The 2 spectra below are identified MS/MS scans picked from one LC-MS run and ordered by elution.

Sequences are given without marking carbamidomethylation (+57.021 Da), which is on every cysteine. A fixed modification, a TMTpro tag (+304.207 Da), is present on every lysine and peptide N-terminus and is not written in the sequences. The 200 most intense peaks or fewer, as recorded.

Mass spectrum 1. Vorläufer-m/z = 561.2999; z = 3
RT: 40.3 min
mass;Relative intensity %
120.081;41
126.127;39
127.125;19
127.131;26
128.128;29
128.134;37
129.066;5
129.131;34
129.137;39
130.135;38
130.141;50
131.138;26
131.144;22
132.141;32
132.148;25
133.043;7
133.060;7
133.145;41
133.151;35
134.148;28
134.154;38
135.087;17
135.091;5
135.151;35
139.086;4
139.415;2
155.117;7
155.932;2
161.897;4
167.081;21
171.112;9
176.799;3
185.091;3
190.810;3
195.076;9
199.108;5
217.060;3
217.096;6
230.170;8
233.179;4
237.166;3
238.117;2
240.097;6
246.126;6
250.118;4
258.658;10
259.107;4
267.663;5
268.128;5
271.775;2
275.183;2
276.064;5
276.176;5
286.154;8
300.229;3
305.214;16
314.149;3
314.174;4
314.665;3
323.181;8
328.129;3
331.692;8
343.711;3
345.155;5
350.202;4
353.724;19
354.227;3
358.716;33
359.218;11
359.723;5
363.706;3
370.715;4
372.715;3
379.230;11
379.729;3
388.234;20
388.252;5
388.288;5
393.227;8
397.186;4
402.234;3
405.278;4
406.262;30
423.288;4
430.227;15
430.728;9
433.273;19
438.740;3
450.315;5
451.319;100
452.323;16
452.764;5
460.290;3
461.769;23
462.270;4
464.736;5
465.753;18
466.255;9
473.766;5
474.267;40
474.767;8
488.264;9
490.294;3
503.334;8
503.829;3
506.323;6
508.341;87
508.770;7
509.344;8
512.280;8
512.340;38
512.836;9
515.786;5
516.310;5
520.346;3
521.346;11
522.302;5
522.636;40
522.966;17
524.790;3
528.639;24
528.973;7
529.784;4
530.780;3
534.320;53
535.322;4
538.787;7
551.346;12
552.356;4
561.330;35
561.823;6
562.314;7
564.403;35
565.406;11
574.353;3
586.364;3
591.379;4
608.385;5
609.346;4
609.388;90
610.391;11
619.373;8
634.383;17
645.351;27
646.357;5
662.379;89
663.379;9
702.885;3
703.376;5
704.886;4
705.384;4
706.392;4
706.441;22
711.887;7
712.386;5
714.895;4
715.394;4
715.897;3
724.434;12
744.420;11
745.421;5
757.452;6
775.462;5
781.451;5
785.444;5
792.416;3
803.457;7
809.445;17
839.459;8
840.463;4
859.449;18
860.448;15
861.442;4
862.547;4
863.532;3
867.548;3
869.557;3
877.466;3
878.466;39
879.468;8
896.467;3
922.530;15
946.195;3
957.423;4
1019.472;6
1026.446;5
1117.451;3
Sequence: TQQFS[Phospho]PTGK
Confidence: 98%
Other contenders: -
Intensity explained: 60%
Source protein: Probable ubiquitin carboxyl-terminal hydrolase MINDY-4 (MINDY4, Q4G0A6)
Labelled peaks: [(120.081, "immonium F"), (126.127, "reporter ion"), (127.125, "reporter ion"), (127.131, "reporter ion"), (128.128, "reporter ion"), (128.134, "reporter ion"), (129.131, "reporter ion"), (129.137, "reporter ion"), (130.135, "reporter ion"), (130.141, "reporter ion"), (131.138, "reporter ion"), (131.144, "reporter ion"), (132.141, "reporter ion"), (132.148, "reporter ion"), (133.145, "reporter ion"), (133.151, "reporter ion"), (134.148, "reporter ion"), (134.154, "reporter ion"), (135.151, "reporter ion"), (171.112, "PT-28 internal"), (199.108, "PT internal"), (305.214, "cleaved tag"), (353.724, "y4^2"), (354.227, "y4^2+i"), (388.234, "y5-98^2"), (406.262, "b1"), (451.319, "y1"), (452.323, "y1+i"), (461.769, "y6-98^2"), (462.270, "y6-98^2+i"), (506.323, "a2"), (508.341, "y2"), (509.344, "y2+i"), (516.310, "b2-18"), (528.639, "precursor-98^3"), (528.973, "precursor-98^3+i"), (534.320, "b2"), (535.322, "b2+i"), (591.379, "y3-18"), (609.388, "y3"), (610.391, "y3+i"), (634.383, "a3"), (645.351, "b3-17"), (646.357, "b3-17+i"), (662.379, "b3"), (663.379, "b3+i"), (706.441, "y4"), (775.462, "y5-98"), (781.451, "a4"), (792.416, "b4-17"), (809.445, "b4"), (878.466, "b5-98"), (879.468, "b5-98+i"), (922.530, "y6-98")]

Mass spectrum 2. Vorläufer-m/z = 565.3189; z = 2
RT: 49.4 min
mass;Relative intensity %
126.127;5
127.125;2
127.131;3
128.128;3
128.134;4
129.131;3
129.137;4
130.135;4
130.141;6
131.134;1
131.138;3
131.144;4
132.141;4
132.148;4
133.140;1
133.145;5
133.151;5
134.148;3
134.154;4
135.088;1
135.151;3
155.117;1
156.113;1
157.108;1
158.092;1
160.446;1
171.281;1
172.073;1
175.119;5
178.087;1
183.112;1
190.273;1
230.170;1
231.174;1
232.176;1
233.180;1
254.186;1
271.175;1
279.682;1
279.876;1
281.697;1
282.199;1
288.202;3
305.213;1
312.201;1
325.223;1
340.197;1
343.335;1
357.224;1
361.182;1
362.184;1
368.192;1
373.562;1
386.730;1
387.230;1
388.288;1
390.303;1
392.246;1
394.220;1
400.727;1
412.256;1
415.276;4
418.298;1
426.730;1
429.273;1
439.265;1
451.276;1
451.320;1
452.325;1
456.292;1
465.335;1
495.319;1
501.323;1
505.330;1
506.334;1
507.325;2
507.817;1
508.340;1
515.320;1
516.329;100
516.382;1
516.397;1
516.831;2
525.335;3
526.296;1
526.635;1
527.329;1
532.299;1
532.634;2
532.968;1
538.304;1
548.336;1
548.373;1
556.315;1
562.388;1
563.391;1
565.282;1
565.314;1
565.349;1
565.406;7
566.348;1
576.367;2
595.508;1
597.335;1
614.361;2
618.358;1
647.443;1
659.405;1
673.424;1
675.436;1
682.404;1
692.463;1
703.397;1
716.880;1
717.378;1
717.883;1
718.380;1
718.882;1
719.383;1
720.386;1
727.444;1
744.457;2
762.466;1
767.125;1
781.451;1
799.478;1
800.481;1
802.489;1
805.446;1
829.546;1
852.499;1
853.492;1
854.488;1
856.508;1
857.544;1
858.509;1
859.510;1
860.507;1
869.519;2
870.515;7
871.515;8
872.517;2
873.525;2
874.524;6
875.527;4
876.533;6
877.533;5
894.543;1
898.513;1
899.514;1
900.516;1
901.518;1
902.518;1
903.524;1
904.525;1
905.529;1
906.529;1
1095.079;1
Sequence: LSAVS[Phospho]LR
Confidence: 95%
Other contenders: -
Intensity explained: 68%
Source protein: Sorting nexin-17 (SNX17, Q15036)
Labelled peaks: [(126.127, "reporter ion"), (127.125, "reporter ion"), (127.131, "reporter ion"), (128.128, "reporter ion"), (128.134, "reporter ion"), (129.131, "reporter ion"), (129.137, "reporter ion"), (130.135, "reporter ion"), (130.141, "reporter ion"), (131.134, "reporter ion"), (131.138, "reporter ion"), (131.144, "reporter ion"), (132.141, "reporter ion"), (132.148, "reporter ion"), (133.140, "reporter ion"), (133.145, "reporter ion"), (133.151, "reporter ion"), (134.148, "reporter ion"), (134.154, "reporter ion"), (135.151, "reporter ion"), (157.108, "y1-18"), (158.092, "y1-17"), (175.119, "y1"), (271.175, "y2-17"), (288.202, "y2"), (305.213, "cleaved tag"), (357.224, "y3-98"), (390.303, "a1"), (418.298, "b1"), (456.292, "y4-98"), (505.330, "b2"), (506.334, "b2+i"), (516.329, "precursor-98^2"), (516.831, "precursor-98^2+i"), (527.329, "y5-98"), (548.373, "a3"), (556.315, "precursor-18^2"), (565.314, "precursor^2"), (576.367, "b3"), (614.361, "y6-98"), (647.443, "a4"), (675.436, "b4"), (744.457, "b5-98"), (857.544, "b6-98")]

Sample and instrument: Material from Homo sapiens was analysed. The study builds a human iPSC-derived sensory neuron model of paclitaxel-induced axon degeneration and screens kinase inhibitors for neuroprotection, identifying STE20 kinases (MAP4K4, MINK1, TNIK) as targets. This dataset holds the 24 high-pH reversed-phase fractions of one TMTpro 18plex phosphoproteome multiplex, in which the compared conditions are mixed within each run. Conditions of this sample: run type: fraction series; extract: Fe-NTA phosphopeptide enrichment; fraction: 24. Digest: trypsin. The peptide ions were fragmented by HCD; the mass spectrometer was Orbitrap Ascend.